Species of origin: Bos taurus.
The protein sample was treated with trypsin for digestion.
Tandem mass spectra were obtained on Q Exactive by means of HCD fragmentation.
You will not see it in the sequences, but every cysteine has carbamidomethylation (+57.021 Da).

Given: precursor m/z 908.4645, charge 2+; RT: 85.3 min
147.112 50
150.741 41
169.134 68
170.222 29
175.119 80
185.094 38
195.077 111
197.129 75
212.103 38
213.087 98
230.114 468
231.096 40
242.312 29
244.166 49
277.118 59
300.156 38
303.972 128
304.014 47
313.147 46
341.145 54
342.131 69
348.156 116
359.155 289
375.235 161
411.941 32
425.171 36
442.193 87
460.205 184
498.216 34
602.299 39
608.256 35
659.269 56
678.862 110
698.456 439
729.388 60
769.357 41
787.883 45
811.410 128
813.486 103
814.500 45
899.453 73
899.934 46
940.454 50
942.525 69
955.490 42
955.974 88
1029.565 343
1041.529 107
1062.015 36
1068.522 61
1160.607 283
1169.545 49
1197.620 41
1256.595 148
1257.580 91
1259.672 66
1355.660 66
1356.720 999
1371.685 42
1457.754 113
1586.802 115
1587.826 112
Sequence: TQETPVMSEDPLISLR
ID confidence: 99%
Next best: none close
Mods: none | Formula: C77H130N20O28S | Theoretical neutral mass: 1814.9084 Da | Mass error: +3.3 ppm | Backbone bonds with an ion: 11 of 15 | Protein match: Torsin-1A-interacting protein 1 (TOR1AIP1, F1N4E5)
Assigned peaks: 169.13 = internal PV-CO, 175.12 = y1, 197.13 = internal PV, 212.10 = b2-H2O, 213.09 = b2-NH3, 230.11 = b2, 231.10 = internal ET, 341.15 = b3-H2O, 342.13 = b3-NH3, 359.16 = b3, 375.24 = y3, 442.19 = b4-H2O, 460.21 = b4, 659.27 = internal PVMSED, 678.86 = y12++, 698.46 = y6, 729.39 = y13++, 769.36 = b7-H2O, 813.49 = y7, 899.45 = precursor-H2O++, 942.53 = y8, 1029.57 = y9, 1160.61 = y10, 1259.67 = y11, 1356.72 = y12, 1457.75 = y13, 1586.80 = y14